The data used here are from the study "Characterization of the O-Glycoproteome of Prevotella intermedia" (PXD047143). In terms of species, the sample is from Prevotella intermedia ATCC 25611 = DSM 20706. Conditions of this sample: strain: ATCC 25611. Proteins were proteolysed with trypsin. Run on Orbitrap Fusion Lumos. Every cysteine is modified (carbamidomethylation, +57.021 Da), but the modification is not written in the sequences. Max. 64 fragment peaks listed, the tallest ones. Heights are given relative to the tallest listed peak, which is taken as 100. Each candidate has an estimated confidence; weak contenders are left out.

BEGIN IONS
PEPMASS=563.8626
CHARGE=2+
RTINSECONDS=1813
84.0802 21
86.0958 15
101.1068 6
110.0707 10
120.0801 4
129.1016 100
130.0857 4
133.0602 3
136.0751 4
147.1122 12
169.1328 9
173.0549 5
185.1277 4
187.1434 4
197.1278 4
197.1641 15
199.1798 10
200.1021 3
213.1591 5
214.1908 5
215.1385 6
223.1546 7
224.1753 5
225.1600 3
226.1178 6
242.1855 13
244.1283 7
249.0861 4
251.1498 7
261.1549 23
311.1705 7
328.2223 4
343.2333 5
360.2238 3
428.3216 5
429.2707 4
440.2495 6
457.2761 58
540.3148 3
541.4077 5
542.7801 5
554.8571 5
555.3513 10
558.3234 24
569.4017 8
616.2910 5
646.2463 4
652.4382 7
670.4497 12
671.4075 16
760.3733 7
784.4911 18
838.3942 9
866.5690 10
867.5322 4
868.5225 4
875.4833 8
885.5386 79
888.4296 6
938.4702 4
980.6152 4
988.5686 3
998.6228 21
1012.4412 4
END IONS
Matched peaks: 147.1122 (y1 +K), 261.1549 (y2 +N), 360.2238 (y3 +V), 457.2761 (y4 +P), 558.3234 (y5 +T), 671.4075 (y6 +L), 784.4911 (y7 +L), 885.5386 (y8 +T), 998.6228 (y9 +I), 242.1855 (b2 +KI), 343.2333 (b3 +T), 569.4017 (b5 +LL), 670.4497 (b6 +T), 866.5690 (b8 +PV), 980.6152 (b9 +N), 129.1016 (y1-H2O), 130.0857 (y1-NH3), 244.1283 (y2-NH3), 440.2495 (y4-NH3), 540.3148 (y5-H2O), 867.5322 (y8-H2O), 224.1753 (b2-H2O), 225.1600 (b2-NH3), 652.4382 (b6-H2O), 101.1068 (a1), 214.1908 (a2), 541.4077 (a5), 554.8571 (precursor-H2O^2), 555.3513 (precursor-NH3^2), 169.1328 (internal PV-CO), 187.1434 (internal IT-CO), 197.1278 (internal PV), 215.1385 (internal IT), 311.1705 (internal PVN), 328.2223 (internal ITL), 429.2707 (internal TLLT), 84.0802 (imm(K-NH3)), 86.0958 (imm(L/I))
Ranked matches:
1. KITLLTPVNK, probability 50%
2. KLTLLTPVNK, probability 50%
Neutral mass: 1125.711 Da